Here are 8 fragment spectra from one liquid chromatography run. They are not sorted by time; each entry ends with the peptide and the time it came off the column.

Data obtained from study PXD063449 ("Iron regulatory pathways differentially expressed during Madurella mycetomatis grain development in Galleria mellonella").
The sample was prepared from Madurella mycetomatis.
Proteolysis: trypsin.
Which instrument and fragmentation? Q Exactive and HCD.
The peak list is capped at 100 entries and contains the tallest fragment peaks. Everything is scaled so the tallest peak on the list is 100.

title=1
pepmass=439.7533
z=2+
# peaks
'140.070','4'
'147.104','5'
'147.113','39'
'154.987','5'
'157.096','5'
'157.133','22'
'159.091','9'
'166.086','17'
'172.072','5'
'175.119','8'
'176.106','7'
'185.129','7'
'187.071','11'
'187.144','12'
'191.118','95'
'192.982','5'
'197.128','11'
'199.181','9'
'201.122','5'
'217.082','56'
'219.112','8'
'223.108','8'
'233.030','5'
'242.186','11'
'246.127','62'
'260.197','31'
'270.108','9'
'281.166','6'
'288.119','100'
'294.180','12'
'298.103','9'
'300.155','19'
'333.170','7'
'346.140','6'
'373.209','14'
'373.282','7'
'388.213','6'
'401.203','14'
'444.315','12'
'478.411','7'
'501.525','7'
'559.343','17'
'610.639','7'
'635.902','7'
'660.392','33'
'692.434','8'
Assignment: AFTDALLK
Probability: 0.99
Close rivals: -
Ions assigned: y1 = 147.11 | y2 = 260.20 | y3 = 373.28 | y4 = 444.32 | y5 = 559.34 | y6 = 660.39 | b2 = 219.11 | y2-H2O = 242.19 | a2 = 191.12 | int TDA-H2O = 270.11 | int TDA = 288.12 | int DAL = 300.16 | int TDAL = 401.20
tR = 44.5 min

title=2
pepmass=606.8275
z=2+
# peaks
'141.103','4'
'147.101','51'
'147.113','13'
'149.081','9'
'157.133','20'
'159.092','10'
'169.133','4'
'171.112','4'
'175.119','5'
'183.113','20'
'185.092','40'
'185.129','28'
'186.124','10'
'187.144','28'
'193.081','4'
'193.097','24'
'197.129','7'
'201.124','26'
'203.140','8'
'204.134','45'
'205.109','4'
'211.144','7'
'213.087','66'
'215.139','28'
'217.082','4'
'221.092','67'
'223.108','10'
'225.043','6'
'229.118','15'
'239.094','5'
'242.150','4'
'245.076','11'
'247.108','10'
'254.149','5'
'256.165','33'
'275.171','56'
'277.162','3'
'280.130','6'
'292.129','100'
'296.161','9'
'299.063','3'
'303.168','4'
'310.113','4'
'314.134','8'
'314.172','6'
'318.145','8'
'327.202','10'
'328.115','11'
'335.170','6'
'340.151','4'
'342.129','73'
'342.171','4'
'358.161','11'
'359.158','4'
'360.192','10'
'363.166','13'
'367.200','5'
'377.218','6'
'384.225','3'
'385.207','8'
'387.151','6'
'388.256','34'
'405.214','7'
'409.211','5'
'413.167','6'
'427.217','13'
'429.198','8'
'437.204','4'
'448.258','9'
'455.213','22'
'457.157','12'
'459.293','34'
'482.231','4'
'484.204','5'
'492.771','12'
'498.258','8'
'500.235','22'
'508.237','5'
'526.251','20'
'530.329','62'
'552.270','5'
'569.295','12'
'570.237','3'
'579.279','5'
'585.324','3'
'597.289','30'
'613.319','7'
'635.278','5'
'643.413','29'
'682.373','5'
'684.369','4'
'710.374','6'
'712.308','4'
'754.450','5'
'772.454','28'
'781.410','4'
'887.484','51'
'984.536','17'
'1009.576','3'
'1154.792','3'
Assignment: IDPDEIAALAGK
Probability: 0.99
Close rivals: -
Ions assigned: y1 = 147.11 | y2 = 204.13 | y3 = 275.17 | y4 = 388.26 | y5 = 459.29 | y6 = 530.33 | y7 = 643.41 | y8 = 772.45 | y9 = 887.48 | y10 = 984.54 | y10^2 = 492.77 | b2 = 229.12 | b5 = 570.24 | y2-H2O = 186.12 | y8-H2O = 754.45 | a2 = 201.12 | int LAG = 242.15 | int IAA = 256.17 | int EIA-H2O = 296.16 | int EIA = 314.17 | int AALA = 327.20 | int DPD = 328.12 | int DEI-H2O = 340.15 | int PDE = 342.13 | int DEI = 358.16 | int EIAA = 385.21 | int DEIA = 429.20 | int PDEI = 455.21 | int DPDE = 457.16 | int PDEIA = 526.25 | int PDEIAA = 597.29
tR = 57.2 min

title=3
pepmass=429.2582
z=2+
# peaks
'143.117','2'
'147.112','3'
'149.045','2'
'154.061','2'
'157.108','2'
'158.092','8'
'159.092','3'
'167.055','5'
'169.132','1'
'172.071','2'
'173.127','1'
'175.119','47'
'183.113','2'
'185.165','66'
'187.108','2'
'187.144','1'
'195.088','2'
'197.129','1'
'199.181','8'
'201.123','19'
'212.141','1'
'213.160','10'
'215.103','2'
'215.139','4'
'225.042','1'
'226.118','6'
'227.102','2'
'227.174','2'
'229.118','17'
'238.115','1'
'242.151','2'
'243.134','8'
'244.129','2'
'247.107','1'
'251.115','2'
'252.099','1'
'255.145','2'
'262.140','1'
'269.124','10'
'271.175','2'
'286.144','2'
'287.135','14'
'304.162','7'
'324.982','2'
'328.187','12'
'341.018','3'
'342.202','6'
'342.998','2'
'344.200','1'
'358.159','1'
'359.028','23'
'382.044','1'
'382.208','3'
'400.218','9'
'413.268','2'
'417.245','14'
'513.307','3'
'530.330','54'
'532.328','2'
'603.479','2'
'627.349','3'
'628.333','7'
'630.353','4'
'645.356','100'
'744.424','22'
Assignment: LVDLIER
Probability: 0.98
Close rivals: -
Ions assigned: y1 = 175.12 | y2 = 304.16 | y3 = 417.25 | y4 = 530.33 | y5 = 645.36 | y6 = 744.42 | b2 = 213.16 | b3 = 328.19 | y1-H2O = 157.11 | y1-NH3 = 158.09 | y2-NH3 = 287.14 | y3-NH3 = 400.22 | y4-NH3 = 513.31 | y5-H2O = 627.35 | y5-NH3 = 628.33 | a2 = 185.17 | int VD-CO = 187.11 | int LI-CO = 199.18 | int DL-CO = 201.12 | int VD = 215.10 | int IE-CO = 215.14 | int LI = 227.17 | int DL = 229.12 | int IE = 243.13 | int DLI = 342.20
tR = 36.9 min

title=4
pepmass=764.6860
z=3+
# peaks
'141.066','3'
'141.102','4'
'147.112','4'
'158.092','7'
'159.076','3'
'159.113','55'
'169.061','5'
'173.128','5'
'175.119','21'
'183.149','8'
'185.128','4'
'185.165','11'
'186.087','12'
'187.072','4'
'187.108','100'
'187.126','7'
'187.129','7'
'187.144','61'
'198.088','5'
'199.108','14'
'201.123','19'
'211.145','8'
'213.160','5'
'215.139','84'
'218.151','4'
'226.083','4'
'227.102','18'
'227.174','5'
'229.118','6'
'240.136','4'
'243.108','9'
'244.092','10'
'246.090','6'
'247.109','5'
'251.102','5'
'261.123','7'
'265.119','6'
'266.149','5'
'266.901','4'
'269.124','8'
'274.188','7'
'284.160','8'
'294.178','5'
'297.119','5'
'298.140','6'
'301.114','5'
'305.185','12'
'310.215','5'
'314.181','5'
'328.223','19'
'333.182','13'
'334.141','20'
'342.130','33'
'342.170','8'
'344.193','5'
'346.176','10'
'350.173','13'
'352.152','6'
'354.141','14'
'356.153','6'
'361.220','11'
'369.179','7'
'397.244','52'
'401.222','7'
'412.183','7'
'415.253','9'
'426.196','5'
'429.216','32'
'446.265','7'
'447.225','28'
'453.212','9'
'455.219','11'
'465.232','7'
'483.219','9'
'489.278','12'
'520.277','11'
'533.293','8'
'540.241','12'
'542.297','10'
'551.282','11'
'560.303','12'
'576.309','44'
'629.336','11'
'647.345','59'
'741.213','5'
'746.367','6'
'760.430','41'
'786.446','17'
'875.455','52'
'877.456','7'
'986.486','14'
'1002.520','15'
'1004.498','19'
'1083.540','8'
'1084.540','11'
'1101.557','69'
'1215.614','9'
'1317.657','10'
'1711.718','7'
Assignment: SVEGGAGVDSSMNPEDLASQSVR
Probability: 0.99
Close rivals: -
Ions assigned: y1 = 175.12 | y2 = 274.19 | y3 = 361.22 | y4 = 489.28 | y5 = 576.31 | y6 = 647.35 | y7 = 760.43 | y8 = 875.46 | y9 = 1004.50 | y10 = 1101.56 | y10^2 = 551.28 | b2 = 187.11 | y1-NH3 = 158.09 | y3-NH3 = 344.19 | y6-H2O = 629.34 | y9-H2O = 986.49 | y10-H2O = 1083.54 | y10-NH3 = 1084.54 | b3-H2O = 298.14 | b5-H2O = 412.18 | b6-H2O = 483.22 | b7-H2O = 540.24 | a2 = 159.11 | int AS-H2O = 141.07 | int AS = 159.08 | int EG-H2O = 169.06 | int LA = 185.13 | int GGA = 186.09 | int EG = 187.07 | int PE-CO = 199.11 | int VE-CO = 201.12 | int EGG-H2O = 226.08 | int PE = 227.10 | int VE = 229.12 | int GGAG = 243.11 | int EGG = 244.09 | int MN = 246.09 | int PED = 342.13
tR = 48.5 min

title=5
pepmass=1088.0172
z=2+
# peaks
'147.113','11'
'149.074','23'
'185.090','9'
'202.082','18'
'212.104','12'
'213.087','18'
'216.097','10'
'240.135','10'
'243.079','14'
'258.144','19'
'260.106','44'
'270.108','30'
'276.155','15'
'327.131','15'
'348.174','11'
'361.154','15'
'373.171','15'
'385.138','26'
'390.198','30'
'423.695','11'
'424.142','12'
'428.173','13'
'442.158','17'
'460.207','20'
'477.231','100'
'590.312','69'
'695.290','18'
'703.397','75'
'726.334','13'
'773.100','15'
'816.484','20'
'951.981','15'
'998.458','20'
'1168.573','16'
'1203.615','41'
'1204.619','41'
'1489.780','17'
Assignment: MQTGGPDGDLGSNEILLSNEK
Probability: 0.99
Close rivals: -
Ions assigned: y1 = 147.11 | y2 = 276.16 | y3 = 390.20 | y4 = 477.23 | y5 = 590.31 | y6 = 703.40 | y7 = 816.48 | y11 = 1203.62 | b2 = 260.11 | b3 = 361.15 | y2-H2O = 258.14 | y3-NH3 = 373.17 | y4-NH3 = 460.21 | b2-NH3 = 243.08 | int PD-CO = 185.09 | int SN = 202.08 | int GGP = 212.10 | int PD = 213.09 | int TGG = 216.10 | int GPD = 270.11 | int GGPD = 327.13 | y11 13C = 1204.62
tR = 49.3 min

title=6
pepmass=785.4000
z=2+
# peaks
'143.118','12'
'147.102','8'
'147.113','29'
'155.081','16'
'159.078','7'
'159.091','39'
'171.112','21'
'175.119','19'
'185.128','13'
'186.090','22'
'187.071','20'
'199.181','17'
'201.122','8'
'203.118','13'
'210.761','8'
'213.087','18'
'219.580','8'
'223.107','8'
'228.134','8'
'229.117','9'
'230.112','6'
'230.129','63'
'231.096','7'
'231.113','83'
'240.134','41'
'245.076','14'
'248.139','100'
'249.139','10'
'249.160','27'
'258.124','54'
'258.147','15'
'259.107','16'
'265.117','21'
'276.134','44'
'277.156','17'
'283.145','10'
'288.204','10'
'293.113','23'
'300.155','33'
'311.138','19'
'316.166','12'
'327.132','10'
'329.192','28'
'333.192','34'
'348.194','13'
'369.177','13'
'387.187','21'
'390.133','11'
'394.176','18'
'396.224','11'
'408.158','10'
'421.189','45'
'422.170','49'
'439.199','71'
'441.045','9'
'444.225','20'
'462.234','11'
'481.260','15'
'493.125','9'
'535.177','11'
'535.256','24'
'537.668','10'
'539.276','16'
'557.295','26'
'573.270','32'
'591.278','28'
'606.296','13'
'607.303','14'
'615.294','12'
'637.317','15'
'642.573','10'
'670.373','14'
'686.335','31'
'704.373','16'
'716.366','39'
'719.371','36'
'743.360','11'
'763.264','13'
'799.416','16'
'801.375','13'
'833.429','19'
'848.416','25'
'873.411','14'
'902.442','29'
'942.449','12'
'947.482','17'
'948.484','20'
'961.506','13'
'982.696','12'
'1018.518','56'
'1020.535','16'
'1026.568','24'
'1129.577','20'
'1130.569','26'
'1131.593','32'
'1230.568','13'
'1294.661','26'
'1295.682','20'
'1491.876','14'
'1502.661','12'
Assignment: QFYIAVEKEEWK
Probability: 0.99
Close rivals: -
Ions assigned: y1 = 147.11 | y2 = 333.19 | y3 = 462.23 | y4 = 591.28 | y5 = 719.37 | y6 = 848.42 | y7 = 947.48 | y8 = 1018.52 | y9 = 1131.59 | y10 = 1294.66 | b2 = 276.13 | b3 = 439.20 | y2-NH3 = 316.17 | y3-H2O = 444.23 | y4-H2O = 573.27 | y9-H2O^2 = 557.30 | b2-H2O = 258.12 | b2-NH3 = 259.11 | b3-H2O = 421.19 | b3-NH3 = 422.17 | b4-NH3 = 535.26 | b5-NH3 = 606.30 | b6-H2O = 704.37 | b8-H2O = 961.51 | b8-H2O^2 = 481.26 | a2 = 248.14 | int AV-CO = 143.12 | int AV = 171.11 | int IA = 185.13 | int VE-CO = 201.12 | int VE = 229.12 | int EK-H2O = 240.13 | int YI-CO = 249.16 | int EK = 258.15 | int YI = 277.16 | int FY-CO = 283.15 | int AVE = 300.16 | int FY = 311.14 | int YIA = 348.19 | int EKE-H2O = 369.18 | int EKE = 387.19 | imm W = 159.09 | y7 13C = 948.48
tR = 43.4 min

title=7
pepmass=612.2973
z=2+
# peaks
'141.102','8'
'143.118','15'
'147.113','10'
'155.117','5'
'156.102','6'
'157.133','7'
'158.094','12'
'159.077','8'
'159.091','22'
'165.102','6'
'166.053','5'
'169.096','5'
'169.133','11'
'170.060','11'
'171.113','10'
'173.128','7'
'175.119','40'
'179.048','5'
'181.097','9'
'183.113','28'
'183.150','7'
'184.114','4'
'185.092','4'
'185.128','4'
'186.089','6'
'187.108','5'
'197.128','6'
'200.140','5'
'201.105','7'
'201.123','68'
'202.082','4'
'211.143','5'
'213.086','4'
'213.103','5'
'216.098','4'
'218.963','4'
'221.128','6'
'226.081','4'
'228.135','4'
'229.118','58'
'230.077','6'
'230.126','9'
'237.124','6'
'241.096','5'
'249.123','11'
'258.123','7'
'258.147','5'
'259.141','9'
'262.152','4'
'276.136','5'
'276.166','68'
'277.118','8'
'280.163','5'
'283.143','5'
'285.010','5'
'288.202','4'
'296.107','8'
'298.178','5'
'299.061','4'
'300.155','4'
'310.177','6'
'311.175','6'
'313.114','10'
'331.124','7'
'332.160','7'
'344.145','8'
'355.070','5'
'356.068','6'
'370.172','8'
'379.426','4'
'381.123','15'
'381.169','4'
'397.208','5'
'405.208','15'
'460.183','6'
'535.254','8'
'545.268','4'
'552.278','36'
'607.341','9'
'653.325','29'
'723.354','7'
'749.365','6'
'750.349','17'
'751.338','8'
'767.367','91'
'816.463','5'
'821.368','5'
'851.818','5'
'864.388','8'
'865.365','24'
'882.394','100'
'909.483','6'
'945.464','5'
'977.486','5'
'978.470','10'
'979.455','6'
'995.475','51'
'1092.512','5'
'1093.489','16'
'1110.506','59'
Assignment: IDIDNTFETR
Probability: 0.99
Close rivals: -
Ions assigned: y1 = 175.12 | y2 = 276.17 | y3 = 405.21 | y4 = 552.28 | y5 = 653.33 | y6 = 767.37 | y7 = 882.39 | y8 = 995.48 | y9 = 1110.51 | b2 = 229.12 | y1-NH3 = 158.09 | y2-NH3 = 259.14 | y4-NH3 = 535.25 | y7-H2O = 864.39 | y7-NH3 = 865.37 | a2 = 201.12 | int DN-CO = 202.08 | int NT = 216.10 | int TF-CO = 221.13 | int DN = 230.08 | int TF = 249.12 | int FE = 277.12 | int DNT-H2O = 313.11 | int DNT = 331.12 | int DID = 344.15
tR = 40.9 min

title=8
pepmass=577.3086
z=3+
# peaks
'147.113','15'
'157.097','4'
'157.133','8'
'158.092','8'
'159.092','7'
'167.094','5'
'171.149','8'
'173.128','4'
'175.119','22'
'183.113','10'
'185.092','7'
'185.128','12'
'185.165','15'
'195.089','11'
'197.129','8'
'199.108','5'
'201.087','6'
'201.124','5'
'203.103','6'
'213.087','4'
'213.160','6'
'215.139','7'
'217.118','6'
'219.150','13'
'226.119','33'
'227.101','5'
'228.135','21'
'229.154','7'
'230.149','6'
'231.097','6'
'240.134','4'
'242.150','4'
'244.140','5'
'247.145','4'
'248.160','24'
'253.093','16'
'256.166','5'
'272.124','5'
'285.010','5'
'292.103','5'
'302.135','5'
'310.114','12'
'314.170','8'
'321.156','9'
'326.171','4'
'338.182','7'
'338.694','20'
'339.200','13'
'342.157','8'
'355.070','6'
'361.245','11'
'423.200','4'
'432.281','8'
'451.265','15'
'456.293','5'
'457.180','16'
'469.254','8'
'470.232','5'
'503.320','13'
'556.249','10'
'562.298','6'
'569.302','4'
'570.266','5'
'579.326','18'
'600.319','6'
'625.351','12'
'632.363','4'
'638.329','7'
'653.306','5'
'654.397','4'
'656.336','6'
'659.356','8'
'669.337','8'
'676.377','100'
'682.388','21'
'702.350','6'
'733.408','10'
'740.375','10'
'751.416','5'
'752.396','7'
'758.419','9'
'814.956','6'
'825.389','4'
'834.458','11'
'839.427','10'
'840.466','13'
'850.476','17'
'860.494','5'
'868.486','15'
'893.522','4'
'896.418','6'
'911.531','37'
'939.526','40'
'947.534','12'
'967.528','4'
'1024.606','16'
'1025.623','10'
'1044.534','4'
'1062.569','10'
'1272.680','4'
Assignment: AGVVFGHDLTTEAALTK
Probability: 0.99
Close rivals: -
Ions assigned: y1 = 147.11 | y2 = 248.16 | y3 = 361.25 | y4 = 432.28 | y5 = 503.32 | y6 = 632.36 | y7 = 733.41 | y8 = 834.46 | y9 = 947.53 | y10 = 1062.57 | y11^2 = 600.32 | b3 = 228.14 | y2-H2O = 230.15
tR = 44.2 min